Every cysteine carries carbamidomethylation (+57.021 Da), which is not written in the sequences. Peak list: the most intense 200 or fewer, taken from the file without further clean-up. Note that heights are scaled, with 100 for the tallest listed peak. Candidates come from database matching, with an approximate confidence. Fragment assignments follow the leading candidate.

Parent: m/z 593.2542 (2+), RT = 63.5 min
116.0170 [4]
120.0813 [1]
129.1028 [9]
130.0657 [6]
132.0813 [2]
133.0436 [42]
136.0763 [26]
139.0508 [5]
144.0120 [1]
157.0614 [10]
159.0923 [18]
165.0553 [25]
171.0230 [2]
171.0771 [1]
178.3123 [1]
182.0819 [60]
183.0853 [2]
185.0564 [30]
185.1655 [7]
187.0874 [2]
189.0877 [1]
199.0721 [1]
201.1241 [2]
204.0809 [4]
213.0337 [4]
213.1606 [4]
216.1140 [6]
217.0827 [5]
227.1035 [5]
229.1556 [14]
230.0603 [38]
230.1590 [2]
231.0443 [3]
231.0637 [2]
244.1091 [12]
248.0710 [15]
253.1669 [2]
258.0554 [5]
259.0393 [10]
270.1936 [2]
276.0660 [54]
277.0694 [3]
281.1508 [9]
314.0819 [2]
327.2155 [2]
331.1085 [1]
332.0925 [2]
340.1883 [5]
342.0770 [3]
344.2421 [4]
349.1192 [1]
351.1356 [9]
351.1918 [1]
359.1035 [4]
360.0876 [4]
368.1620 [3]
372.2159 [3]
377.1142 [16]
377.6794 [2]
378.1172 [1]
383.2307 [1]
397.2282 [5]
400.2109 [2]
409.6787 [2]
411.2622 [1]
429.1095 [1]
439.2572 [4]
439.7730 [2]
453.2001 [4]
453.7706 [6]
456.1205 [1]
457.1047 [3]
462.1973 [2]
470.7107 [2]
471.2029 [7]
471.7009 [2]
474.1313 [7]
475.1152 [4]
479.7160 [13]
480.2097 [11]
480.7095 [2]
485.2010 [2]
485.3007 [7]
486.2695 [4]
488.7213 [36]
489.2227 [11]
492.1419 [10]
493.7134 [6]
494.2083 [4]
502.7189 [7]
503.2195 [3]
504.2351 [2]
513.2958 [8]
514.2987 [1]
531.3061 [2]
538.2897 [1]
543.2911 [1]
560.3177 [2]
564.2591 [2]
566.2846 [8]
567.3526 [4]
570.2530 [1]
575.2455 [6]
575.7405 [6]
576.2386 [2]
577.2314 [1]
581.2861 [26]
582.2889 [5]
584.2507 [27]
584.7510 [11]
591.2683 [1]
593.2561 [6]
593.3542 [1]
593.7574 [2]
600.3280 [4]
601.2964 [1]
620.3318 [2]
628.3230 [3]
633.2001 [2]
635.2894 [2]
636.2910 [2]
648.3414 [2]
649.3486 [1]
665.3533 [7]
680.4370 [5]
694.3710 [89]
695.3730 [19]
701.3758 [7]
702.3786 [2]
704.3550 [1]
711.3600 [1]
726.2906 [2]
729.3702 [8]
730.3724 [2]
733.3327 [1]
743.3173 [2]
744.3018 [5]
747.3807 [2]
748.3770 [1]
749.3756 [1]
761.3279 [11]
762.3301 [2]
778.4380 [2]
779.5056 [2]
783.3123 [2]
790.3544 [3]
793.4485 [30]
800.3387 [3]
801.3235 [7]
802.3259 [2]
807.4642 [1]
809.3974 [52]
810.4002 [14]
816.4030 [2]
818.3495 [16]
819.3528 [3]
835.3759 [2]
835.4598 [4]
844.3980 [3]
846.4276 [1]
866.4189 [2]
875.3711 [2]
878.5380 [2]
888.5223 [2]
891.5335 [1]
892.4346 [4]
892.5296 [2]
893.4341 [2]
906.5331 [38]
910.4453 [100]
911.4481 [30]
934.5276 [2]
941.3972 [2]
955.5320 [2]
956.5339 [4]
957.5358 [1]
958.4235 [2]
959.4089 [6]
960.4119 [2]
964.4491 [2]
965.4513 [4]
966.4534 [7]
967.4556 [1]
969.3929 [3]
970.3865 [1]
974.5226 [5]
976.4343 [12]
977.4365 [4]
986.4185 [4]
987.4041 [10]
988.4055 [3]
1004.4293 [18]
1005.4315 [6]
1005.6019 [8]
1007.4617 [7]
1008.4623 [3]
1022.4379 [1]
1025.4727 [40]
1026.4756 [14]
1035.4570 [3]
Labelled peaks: y7 = 910.4453 | y5 = 694.3710 | y1 = 182.0819 | b2 = 276.0660 | y6 = 809.3974 | a1 = 133.0436 | y8 = 1025.4727 | y7+i = 911.4481 | precursor-H2O^2 = 584.2507 | y4 = 581.2861 | immonium Y = 136.0763 | y5+i = 695.3730 | b8 = 1004.4293 | immonium W = 159.0923 | b3 = 377.1142 | b7 = 818.3495 | a2 = 248.0710 | y8+i = 1026.4756 | y6+i = 810.4002 | a8 = 976.4343 | GW internal = 244.1091 | precursor-H2O^2+i = 584.7510 | b6 = 761.3279 | b8-NH3 = 987.4041 | b4 = 492.1419 | LRGW internal = 513.2958 | b8^2 = 502.7189 | y8-H2O = 1007.4617 | b7-NH3 = 801.3235 | b4-H2O = 474.1313 | b8+i = 1005.4315 | b8-H2O^2 = 493.7134 | precursor^2 = 593.2561 | GW-CO internal = 216.1140 | y4+i = 582.2889 | b6-NH3 = 744.3018 | b2-H2O = 258.0554 | DT internal = 217.0827 | b3-H2O = 359.1035 | y7-H2O = 892.4346 | a8+i = 977.4365 | b8-NH3^2 = 494.2083 | TDLR internal = 486.2695 | b8-H2O = 986.4185 | b7+i = 819.3528 | b8-NH3+i = 988.4055 | y2 = 368.1620 | a7 = 790.3544 | y8-H2O+i = 1008.4623 | b7-H2O = 800.3387 | b8^2+i = 503.2195 | b2+i = 277.0694 | b7^2 = 409.6787 | y4-NH3 = 564.2591 | LR internal = 270.1936 | RGW internal = 400.2109 | precursor^2+i = 593.7574 | y8-H2O^2 = 504.2351 | b6+i = 762.3301 | b6-H2O = 743.3173 | y1+i = 183.0853 | LRG internal = 327.2155 | y7-H2O+i = 893.4341 | b7-NH3+i = 802.3259 | DT-CO internal = 189.0877 | a6 = 733.3327 | DT-H2O internal = 199.0721 | LRGW internal+i = 514.2987 | a3 = 349.1192 | b3+i = 378.1172
Shortlist: {"CDTDLRGWY": 0.99}
Error: +1.5 ppm; Share of listed intensity explained: 59%; Cleavages seen: 8 of 8; Protein match: Uromodulin (UMOD, P07911); Residues: 195-203; Organism: Homo sapiens; Stretches of unproven order: none

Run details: The sample comes from Homo sapiens. The protein sample was treated with chymotrypsin for digestion. These are HCD spectra.